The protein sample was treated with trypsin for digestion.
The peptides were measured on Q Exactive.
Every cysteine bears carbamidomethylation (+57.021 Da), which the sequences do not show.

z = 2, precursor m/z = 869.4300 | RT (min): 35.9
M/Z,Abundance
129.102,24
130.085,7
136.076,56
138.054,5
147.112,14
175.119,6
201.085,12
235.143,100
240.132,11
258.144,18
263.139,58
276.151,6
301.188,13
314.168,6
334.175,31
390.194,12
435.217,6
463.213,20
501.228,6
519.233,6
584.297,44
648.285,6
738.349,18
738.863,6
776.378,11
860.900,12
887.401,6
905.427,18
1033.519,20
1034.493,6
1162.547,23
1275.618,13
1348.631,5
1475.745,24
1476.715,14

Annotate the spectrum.
147.112 is y_1 +K, 276.151 is y_2 +E, 390.194 is y_3 +N, 519.233 is y_4 +E, 648.285 is y_5 +E, 776.378 is y_6 +K, 905.427 is y_7 +E, 1033.519 is y_8 +K, 1162.547 is y_9 +E, 1275.618 is y_10 +I, 1475.745 is y_12 +AE, 738.349 is y_12(2+), 263.139 is b_2 +YV, 334.175 is b_3 +A, 463.213 is b_4 +E, 1348.631 is b_11, 129.102 is y_1-H2O, 130.085 is y_1-NH3, 258.144 is y_2-H2O, 501.228 is y_4-H2O, 887.401 is y_7-H2O, 235.143 is a_2, 860.900 is precursor-NH3(2+), 201.085 is int. AE, 314.168 is int. AEI, 136.076 is immonium Y

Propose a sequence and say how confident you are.
YVAEIEKEKEENEK
Match confidence: 99%

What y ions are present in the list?
y1, y2, y3, y4, y5, y6, y7, y8, y9, y10 and y12.

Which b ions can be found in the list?
b2, b3, b4 and b11.

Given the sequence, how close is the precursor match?
The calculated m/z is 869.4307, so the error is -0.8 ppm.

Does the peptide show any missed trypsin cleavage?
2 (after K7 and K9).